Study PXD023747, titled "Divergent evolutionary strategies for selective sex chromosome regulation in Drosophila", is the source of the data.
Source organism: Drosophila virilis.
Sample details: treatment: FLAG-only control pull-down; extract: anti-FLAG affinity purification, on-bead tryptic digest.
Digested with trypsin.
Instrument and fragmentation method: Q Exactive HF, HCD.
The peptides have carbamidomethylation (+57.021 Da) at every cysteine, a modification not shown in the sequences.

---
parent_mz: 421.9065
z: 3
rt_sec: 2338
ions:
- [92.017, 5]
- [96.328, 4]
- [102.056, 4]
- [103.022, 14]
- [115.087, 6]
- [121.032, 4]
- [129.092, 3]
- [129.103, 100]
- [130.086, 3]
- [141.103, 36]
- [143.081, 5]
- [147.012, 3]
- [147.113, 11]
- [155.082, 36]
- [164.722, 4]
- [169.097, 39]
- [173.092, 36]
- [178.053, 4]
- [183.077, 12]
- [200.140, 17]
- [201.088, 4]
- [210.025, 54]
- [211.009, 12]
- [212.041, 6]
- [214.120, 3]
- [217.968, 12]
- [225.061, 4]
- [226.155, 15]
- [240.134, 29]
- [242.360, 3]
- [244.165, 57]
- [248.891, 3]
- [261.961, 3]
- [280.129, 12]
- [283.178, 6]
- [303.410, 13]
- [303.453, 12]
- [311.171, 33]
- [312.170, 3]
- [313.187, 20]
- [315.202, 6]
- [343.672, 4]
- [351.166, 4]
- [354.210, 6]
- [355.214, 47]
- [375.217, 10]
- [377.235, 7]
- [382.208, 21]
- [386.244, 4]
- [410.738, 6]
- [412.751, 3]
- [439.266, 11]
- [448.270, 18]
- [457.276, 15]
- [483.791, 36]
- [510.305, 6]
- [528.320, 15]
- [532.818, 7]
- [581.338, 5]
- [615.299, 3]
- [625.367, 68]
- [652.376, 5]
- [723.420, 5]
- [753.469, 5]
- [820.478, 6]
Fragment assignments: 129.103: y1-18; 625.367: y7; 244.165: y2; 355.214: y12^3+; 483.791: y11^2+; 173.092: a2; 311.171: b7-18^2+; 240.134: int APA; 382.208: int PAAAA; 313.187: y7^2+; 448.270: y10^2+; 457.276: y5; 226.155: y2-18; 528.320: y6; 183.077: b2-18; 280.129: b3-18; 147.113: y1; 439.266: int PAAAK; 377.235: y8^2+; 315.202: y3; 753.469: y8; 351.166: b4-18; 386.244: y4; 201.088: b2; 102.056: a1; 412.751: y9^2+; 214.120: int AAA; 130.086: y1-17
Leading candidate: EAPAAAKPAAAAPK
Confidence: 99%
Molecular formula: C56H94N16O17
Precursor mass error: -0.5 ppm
Bond coverage: 12 of 13
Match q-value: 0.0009
Stretches of unproven order: E1-A2